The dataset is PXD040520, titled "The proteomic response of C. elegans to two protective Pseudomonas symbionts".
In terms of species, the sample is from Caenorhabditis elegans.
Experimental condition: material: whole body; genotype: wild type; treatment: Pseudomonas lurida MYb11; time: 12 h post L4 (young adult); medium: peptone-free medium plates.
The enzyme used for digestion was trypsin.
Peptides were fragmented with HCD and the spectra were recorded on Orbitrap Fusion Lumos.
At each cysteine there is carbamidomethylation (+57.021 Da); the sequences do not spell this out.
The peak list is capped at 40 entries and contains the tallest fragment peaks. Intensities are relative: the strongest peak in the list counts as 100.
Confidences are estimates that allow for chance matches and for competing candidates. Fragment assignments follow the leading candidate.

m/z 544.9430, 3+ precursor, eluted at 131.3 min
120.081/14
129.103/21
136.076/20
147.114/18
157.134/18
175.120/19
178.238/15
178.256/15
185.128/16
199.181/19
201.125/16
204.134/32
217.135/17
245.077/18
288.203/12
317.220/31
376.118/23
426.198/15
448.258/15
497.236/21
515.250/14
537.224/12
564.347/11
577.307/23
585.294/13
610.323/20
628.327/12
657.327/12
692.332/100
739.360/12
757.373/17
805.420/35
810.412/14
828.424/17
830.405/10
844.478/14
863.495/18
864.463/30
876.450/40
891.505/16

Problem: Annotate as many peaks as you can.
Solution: [(147.11, "y1"), (204.13, "y2"), (317.22, "y3"), (448.26, "y4"), (577.31, "y5"), (692.33, "y6"), (805.42, "y7"), (876.45, "y8"), (515.25, "b5"), (628.33, "b6"), (757.37, "b7"), (828.42, "b8"), (129.10, "y1-H2O"), (426.20, "b4-H2O"), (497.24, "b5-H2O"), (610.32, "b6-H2O"), (739.36, "b7-H2O"), (810.41, "b8-H2O"), (157.13, "int. AL-CO"), (185.13, "int. AL"), (245.08, "int. DE"), (376.12, "int. DEM")]

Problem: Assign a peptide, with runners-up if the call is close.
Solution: {"EKDAALEAIDEMIGK": "very high, 99%"}

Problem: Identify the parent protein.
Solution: Succinate--CoA ligase [GDP-forming] subunit beta, mitochondrial (sucg-1, P53589), residues 93 to 107.